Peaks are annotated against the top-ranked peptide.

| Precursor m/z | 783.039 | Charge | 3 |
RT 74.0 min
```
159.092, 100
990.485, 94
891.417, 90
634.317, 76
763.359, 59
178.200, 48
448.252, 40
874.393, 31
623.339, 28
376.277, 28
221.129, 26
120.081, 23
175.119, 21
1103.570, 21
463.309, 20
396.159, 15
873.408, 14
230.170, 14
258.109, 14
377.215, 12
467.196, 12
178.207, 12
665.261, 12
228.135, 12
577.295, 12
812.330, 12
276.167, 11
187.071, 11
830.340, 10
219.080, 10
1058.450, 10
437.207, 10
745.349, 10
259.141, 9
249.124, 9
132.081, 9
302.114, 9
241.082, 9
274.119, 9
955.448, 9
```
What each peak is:
175.119 → y1 +R
276.167 → y2 +T
377.215 → y3 +T
448.252 → y4 +A
577.295 → y5 +E
634.317 → y6 +G
763.359 → y7 +E
891.417 → y8 +Q
990.485 → y9 +V
1103.570 → y10 +L
249.124 → b2 +TF
396.159 → b3 +M(ox)
467.196 → b4 +A
830.340 → b7 +SEF
1058.450 → b9 +LD
259.141 → y2-NH3
745.349 → y7-H2O
873.408 → y8-H2O
874.393 → y8-NH3
437.207 → y8-H2O++
665.261 → b6-H2O
812.330 → b7-H2O
221.129 → a2
187.071 → int EG
219.080 → int M(ox)A
228.135 → int VQ
258.109 → int QE
274.119 → int DW-CO
302.114 → int DW
120.081 → imm F
159.092 → imm W
Leading candidate: TFM(ox)ASEFLDWLVQEGEATTR 99%
Explained intensity: 82%
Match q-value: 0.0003

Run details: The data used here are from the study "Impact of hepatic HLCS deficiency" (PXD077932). Organism of origin: Mus musculus. Enzymatic digestion was performed using trypsin. The measurements used Orbitrap Fusion Lumos as the mass spectrometer and HCD for fragmentation.